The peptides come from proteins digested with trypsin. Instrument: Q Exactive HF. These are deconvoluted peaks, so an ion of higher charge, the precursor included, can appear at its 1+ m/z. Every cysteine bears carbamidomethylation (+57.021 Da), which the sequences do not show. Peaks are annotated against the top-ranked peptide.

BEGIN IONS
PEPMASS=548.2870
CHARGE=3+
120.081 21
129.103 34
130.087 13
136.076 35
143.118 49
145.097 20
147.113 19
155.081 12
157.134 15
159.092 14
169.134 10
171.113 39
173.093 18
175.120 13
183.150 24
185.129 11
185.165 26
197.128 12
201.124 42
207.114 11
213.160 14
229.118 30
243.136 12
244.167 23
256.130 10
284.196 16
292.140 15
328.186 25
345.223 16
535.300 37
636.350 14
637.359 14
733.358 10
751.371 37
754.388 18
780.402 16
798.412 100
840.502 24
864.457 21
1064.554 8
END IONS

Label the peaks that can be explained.
y1 (147.113), y2 (244.167), y5 (535.300), y6 (636.350), y7 (751.371), y8 (864.457), y10 (1064.554), b2 (173.093), y1-H2O (129.103), y1-NH3 (130.087), y7-H2O (733.358), b2-H2O (155.081), b3-H2O (256.130), a2 (145.097), internal PGH (292.140), imm F (120.081)

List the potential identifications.
ATTASFSLLDTPGHPK
Est. probability: 99%